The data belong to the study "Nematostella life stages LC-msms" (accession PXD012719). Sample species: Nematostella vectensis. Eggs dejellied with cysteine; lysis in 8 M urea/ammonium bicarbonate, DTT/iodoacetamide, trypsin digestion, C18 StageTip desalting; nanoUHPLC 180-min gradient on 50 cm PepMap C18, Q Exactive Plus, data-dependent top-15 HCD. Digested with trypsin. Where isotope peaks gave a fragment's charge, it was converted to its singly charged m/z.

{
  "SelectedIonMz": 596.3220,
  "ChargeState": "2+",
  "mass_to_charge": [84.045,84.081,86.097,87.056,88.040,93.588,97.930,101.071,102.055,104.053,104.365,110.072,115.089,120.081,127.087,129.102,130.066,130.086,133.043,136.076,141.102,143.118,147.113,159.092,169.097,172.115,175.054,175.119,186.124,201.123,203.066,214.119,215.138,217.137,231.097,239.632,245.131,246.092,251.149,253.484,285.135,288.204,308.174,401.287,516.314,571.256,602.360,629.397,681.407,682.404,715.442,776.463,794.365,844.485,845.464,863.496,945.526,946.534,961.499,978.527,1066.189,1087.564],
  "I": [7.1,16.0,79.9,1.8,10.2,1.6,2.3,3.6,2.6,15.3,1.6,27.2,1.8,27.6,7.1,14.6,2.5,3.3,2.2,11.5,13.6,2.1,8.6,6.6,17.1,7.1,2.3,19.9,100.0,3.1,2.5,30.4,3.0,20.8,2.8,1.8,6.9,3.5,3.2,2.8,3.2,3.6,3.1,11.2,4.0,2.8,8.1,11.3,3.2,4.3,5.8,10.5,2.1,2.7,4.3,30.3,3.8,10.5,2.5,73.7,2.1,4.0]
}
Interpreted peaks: 86.097: imm. L/I, 87.056: a1, 88.040: imm. D, 120.081: imm. F, 175.119: y1, 186.124: a2, 203.066: internal DS, 214.119: b2, 288.204: y2, 401.287: y3, 516.314: y4, 629.397: y5, 776.463: y6, 863.496: y7, 961.499: y8-NH3, 978.527: y8
Candidate: NVDSFLDLIR [0.99]
PTMs: none
Molecular formula: C53H86N14O17
Precursor error: -0.1 ppm
Protein match: Amino acid transporter (NEMVEDRAFT_v1g132052, A7SUA3)
Organism: Nematostella vectensis